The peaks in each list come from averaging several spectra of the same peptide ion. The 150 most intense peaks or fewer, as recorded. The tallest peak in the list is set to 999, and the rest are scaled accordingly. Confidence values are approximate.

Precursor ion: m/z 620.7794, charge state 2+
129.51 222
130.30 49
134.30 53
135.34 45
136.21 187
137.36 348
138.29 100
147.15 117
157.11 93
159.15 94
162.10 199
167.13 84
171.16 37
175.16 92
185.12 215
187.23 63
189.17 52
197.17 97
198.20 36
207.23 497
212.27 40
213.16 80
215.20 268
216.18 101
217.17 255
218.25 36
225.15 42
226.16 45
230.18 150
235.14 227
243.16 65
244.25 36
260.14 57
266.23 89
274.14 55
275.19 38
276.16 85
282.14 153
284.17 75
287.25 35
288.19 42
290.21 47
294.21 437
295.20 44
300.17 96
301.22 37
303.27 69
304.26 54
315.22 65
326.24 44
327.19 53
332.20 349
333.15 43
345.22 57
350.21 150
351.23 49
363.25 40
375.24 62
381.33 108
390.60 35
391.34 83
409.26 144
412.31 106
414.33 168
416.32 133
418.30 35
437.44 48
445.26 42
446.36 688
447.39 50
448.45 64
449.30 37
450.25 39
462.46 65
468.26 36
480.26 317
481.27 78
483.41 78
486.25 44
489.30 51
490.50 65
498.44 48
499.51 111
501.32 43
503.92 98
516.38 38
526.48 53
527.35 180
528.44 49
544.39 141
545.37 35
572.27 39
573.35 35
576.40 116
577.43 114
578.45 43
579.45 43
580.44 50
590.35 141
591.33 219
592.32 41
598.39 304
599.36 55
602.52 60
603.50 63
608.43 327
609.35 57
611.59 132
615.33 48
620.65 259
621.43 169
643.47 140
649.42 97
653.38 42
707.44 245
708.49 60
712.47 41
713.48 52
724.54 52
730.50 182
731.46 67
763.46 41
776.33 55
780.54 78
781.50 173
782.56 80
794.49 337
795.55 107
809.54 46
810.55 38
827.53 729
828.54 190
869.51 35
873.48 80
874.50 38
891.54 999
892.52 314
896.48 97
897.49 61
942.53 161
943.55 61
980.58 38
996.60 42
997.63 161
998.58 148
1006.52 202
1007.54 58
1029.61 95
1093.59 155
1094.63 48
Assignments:
ion	m/z
y8	891.54
y8 2+	446.36
a2	207.23
y2	294.21
b3-H2O	332.20
y7	794.49
y5	608.43
y4	480.26
y8 M+1	892.52
b2-H2O	217.17
y6	707.44
b2	235.14
y5-NH3	591.33
y9	1006.52
y10	1093.59
b3	350.21
y3	409.26
y5-H2O	590.35
y1	147.15
y7 M+1	795.55
y9 2+	503.92
y2-H2O	276.16
y8-H2O	873.48
y4 M+1	481.27
y6 M+1	708.49
y9 M+1	1007.54
y5 M+1	609.35
b3 M+1	351.23
b6-H2O	615.33
y5-NH3 M+1	592.32
b5-H2O	516.38
Putative IDs:
  FSDPSVQADM(ox)K - 99%
Molecular formula: C52H81N13O20S | Monoisotopic mass: 1239.5442 Da | Residues the ladder does not order: none

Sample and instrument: Sample: Zea mays. Ions fragmented via HCD. Fragments were measured at unit resolution, so match them within 0.5 m/z.